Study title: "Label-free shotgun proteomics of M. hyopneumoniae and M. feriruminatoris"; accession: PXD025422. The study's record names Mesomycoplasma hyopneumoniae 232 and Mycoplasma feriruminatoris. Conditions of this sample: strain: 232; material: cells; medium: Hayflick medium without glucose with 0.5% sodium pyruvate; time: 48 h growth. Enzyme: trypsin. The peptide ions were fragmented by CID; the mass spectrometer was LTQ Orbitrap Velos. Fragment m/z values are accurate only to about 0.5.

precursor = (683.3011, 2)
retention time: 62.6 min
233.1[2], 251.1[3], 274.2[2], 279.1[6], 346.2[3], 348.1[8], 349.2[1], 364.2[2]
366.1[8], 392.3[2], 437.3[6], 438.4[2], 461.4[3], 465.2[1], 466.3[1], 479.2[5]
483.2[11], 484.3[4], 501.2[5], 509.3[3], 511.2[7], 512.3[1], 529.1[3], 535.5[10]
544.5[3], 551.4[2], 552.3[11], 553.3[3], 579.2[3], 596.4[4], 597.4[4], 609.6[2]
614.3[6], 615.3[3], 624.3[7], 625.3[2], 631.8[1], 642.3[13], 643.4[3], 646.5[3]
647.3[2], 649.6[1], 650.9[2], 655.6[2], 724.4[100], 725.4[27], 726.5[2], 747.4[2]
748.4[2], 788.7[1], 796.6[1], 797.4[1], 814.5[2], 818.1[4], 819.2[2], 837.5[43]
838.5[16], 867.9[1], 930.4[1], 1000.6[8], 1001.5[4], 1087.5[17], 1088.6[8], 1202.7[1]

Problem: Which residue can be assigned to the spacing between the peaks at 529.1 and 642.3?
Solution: A difference of 113.2 is observed; it matches leucine or isoleucine (L/I), residue mass 113.1.

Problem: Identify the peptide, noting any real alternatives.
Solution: YDSYLGDDYVR
Confidence in the match: very strong, 99%

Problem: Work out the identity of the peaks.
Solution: 251.1 (a2), 274.2 (y2), 279.1 (b2), 348.1 (b3-H2O), 366.1 (b3), 437.3 (y3), 438.4 (y3 isotope), 501.2 (a4), 511.2 (b4-H2O), 512.3 (b4-H2O isotope), 529.1 (b4), 535.5 (y9-H2O 2+), 544.5 (y9 2+), 552.3 (y4), 553.3 (y4 isotope), 614.3 (a5), 624.3 (b5-H2O), 625.3 (b5-H2O isotope), 642.3 (b5), 643.4 (b5 isotope), 724.4 (y6), 725.4 (y6 isotope), 837.5 (y7), 838.5 (y7 isotope), 1000.6 (y8), 1001.5 (y8 isotope), 1087.5 (y9), 1088.6 (y9 isotope)

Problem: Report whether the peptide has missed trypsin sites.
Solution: Missed sites: 0.

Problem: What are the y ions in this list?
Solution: y2, y3, y4, y6, y7, y8 and y9.

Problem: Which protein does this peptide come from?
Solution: Serotransferrin (TF, Q29443, Bos taurus), residues 672 to 682.

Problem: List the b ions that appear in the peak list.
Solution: b2, b3, b4 and b5.